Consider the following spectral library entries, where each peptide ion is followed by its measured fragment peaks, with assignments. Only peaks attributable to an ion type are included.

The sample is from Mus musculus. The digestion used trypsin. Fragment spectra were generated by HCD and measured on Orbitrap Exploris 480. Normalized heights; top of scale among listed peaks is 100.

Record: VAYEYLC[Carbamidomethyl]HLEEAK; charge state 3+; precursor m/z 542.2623
[110.0712,4] <imm H>
[129.1022,15] <y1-H2O>
[130.0863,6] <y1-NH3>
[136.0759,16] <imm Y>
[143.1181,11] <a2>
[147.1129,16] <y1>
[171.1129,8] <b2>
[201.1236,100] <y2-NH3>
[218.1496,6] <y2>
[265.1180,3] <internal YE-CO>
[293.1126,4] <internal YE>
[581.7813,3] <y9^2>
[589.3193,2] <y5>
[637.2969,5] <y10-H2O^2>
[646.3062,4] <y10^2>
[726.3741,3] <y6>
[727.8394,9] <y11^2>
[739.3807,13] <b6>
[763.3668,5] <y12^2>
[886.4157,6] <y7>
[999.4930,3] <y8>
[1162.5654,2] <y9>
Match probability: 99%

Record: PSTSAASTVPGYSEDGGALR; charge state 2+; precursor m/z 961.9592
[157.0967,1] <a2>
[167.0808,1] <b2-H2O>
[175.1180,1] <y1>
[185.0915,2] <b2>
[268.1292,5] <b3-H2O>
[286.1407,3] <b3>
[355.1625,2] <b4-H2O>
[373.1718,3] <b4>
[426.1993,5] <b5-H2O>
[444.2086,5] <b5>
[473.2834,9] <y5>
[487.2479,2] <a6>
[497.2335,3] <b6-H2O>
[515.2462,8] <b6>
[584.2644,3] <b7-H2O>
[588.3036,1] <y6>
[602.2806,4] <b7>
[685.3155,10] <b8-H2O>
[703.3271,4] <b8>
[740.3657,1] <y15^2>
[774.3969,2] <a9>
[784.3832,14] <b9-H2O>
[802.3943,6] <b9>
[804.3860,4] <y8>
[952.9592,2] <precursor-H2O^2>
[967.4503,1] <y9>
[1024.4733,4] <y10>
[1121.5231,100] <y11>
[1220.5879,13] <y12>
[1321.6389,10] <y13>
[1408.6716,17] <y14>
[1479.7106,12] <y15>
[1550.7504,4] <y16>
[1738.8257,1] <y18>
Match probability: 99%

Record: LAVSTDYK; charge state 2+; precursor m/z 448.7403
[129.1023,37] <y1-H2O>
[130.0866,20] <y1-NH3>
[136.0758,78] <imm Y>
[147.1130,33] <y1>
[157.1337,77] <a2>
[185.1285,63] <b2>
[310.1769,46] <y2>
[526.2524,16] <y4>
[613.2808,58] <y5>
[712.3517,100] <y6>
[783.3839,74] <y7>
Match probability: 99%